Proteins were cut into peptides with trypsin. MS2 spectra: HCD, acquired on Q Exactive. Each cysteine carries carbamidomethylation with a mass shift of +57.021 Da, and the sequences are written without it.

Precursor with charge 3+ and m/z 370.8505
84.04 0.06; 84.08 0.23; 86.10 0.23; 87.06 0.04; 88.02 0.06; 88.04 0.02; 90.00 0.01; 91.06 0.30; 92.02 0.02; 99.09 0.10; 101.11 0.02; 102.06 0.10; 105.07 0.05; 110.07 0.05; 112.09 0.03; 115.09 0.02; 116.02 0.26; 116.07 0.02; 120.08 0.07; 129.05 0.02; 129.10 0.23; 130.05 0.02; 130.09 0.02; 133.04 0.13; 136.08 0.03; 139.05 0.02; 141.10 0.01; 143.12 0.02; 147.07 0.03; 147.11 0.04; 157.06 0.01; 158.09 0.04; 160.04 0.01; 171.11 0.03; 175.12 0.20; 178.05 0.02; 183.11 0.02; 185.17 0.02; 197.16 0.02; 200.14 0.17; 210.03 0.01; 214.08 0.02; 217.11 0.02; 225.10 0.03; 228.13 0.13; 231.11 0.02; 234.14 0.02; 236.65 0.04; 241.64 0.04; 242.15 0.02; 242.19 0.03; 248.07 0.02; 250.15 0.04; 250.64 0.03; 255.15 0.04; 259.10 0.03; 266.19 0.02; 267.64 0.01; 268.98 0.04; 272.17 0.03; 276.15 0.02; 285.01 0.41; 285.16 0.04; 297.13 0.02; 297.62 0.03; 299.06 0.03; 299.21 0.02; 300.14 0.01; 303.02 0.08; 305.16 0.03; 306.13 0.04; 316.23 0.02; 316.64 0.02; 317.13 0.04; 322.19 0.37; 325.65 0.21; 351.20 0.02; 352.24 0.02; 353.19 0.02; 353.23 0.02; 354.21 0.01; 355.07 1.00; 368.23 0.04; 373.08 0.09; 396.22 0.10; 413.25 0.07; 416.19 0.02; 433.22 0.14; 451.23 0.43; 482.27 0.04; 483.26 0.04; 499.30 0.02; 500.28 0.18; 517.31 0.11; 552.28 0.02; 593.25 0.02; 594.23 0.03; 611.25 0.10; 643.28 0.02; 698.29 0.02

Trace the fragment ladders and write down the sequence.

Precursor (3+) at m/z 370.8505: neutral mass 1109.530 Da.

The y-ion series, read from the C-terminus, with a start of 19.018 (water plus a proton):
y1 175.12: +156.10 = R
y2 322.19: +147.07 = F
y3 451.23: +129.04 = E
y4 611.25: +160.02 = C(+57.02)
y5 698.29: +87.04 = S
From the last y ion up to MH+: 412.25 = a gap, not read here

b series (read from the N-terminus; start 1.007, a proton):
b2 242.19: +241.18 = a gap that could be K + L/I
b3 299.21: +57.02 = G
b4 413.25: +114.04 = N
b5 500.28: +87.03 = S

Together the steps give [241.18 Da]GNSCEFR, with each open stretch written as its mass.

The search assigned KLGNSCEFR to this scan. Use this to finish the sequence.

Gap 241.18 -> KL (241.179)
Calculated mass 1109.529 Da; observed 1109.530 Da.

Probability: 99%
Explained peaks: imm(E-H2O) at 84.04; imm(K-NH3) at 84.08; imm(L/I) at 86.10; imm(N) at 87.06; a1 at 101.11; imm(E) at 102.06; imm(R-NH3) at 112.09; imm(F) at 120.08; imm(C(cam)) at 133.04; b3-H2O 2+ at 141.10; y1-NH3 at 158.09; y1 at 175.12; y3-H2O 2+ at 217.11; b5-H2O 2+ at 241.64; b2 at 242.19; b5 2+ at 250.64; internal GNS at 259.10; internal LGN at 285.16; y4-H2O 2+ at 297.13; y4-NH3 2+ at 297.62; b3 at 299.21; y2-NH3 at 305.16; y4 2+ at 306.13; y2 at 322.19; b4-NH3 at 396.22; b4 at 413.25; y3-H2O at 433.22; y3 at 451.23; b5-H2O at 482.27; b5-NH3 at 483.26; b5 at 500.28; y4-H2O at 593.25; y4-NH3 at 594.23; y4 at 611.25; b6-NH3 at 643.28; y5 at 698.29